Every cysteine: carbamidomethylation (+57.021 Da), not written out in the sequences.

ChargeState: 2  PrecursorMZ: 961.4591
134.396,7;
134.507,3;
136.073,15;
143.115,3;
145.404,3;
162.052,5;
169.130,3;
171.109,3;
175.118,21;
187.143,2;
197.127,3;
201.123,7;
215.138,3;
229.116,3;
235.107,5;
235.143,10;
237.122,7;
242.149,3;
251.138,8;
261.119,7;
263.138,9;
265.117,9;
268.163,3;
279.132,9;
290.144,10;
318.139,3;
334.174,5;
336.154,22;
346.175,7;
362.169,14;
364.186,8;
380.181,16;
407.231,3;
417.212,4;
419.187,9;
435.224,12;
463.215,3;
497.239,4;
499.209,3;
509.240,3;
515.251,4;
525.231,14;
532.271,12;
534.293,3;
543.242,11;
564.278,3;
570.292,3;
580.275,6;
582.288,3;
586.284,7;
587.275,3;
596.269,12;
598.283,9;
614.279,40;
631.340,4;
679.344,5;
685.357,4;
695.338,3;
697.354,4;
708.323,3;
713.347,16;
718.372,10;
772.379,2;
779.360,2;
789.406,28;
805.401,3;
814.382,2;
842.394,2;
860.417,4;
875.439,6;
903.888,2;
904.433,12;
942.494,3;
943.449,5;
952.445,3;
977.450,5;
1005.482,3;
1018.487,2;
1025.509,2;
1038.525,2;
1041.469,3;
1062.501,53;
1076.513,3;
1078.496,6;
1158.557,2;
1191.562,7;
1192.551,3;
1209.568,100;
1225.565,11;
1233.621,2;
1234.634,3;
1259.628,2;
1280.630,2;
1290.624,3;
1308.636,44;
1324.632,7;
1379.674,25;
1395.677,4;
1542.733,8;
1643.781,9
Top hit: not identified
Neutral mass: 1920.904 Da

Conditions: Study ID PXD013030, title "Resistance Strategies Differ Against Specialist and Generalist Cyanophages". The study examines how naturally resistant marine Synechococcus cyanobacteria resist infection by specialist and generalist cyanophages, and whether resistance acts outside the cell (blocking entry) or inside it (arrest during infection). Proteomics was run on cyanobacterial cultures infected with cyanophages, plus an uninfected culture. Sample conditions: organism: Synechococcus; treatment: cyanophage infection. Proteolysis: trypsin. Peptides were fragmented with HCD and the spectra were recorded on Q Exactive.